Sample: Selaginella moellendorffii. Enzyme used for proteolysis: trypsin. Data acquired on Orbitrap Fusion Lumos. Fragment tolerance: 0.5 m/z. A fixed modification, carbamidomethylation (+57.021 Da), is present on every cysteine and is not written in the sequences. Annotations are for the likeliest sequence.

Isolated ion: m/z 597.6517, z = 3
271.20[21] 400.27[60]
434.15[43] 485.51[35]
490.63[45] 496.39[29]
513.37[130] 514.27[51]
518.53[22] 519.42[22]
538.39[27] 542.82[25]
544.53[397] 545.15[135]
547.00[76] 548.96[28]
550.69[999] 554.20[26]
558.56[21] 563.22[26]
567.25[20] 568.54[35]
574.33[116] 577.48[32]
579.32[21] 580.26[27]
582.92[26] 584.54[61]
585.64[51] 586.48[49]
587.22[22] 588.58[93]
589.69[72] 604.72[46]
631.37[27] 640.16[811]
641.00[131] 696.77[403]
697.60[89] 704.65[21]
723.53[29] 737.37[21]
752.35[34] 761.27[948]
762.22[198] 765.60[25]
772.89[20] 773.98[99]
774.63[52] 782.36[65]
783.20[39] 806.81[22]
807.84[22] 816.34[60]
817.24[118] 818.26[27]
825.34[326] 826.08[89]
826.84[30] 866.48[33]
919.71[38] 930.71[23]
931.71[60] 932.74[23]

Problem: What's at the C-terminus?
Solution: Lysine, K.

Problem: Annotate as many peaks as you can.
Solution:
866.48  y8
640.16  y12++
696.77  y13++
761.27  y14++
825.34  y15++
550.69  y15+++
574.33  y16+++
271.20  b3
400.27  b4
513.37  b5
514.27  b5 13C

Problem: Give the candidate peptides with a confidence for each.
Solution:
  AAQEIADIINGHINPSK (confidence 0.99)

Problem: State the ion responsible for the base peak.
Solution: Identity of m/z 550.69: y15+++ - the last 15 residues (QEIADIINGHINPSK), charge 3+.

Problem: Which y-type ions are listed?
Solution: y8, y12, y13, y14, y15 and y16.

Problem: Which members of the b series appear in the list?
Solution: b3, b4 and b5.

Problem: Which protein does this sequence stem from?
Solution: Uncharacterized protein (SELMODRAFT_428388, D8T2M9), residues 260 to 276.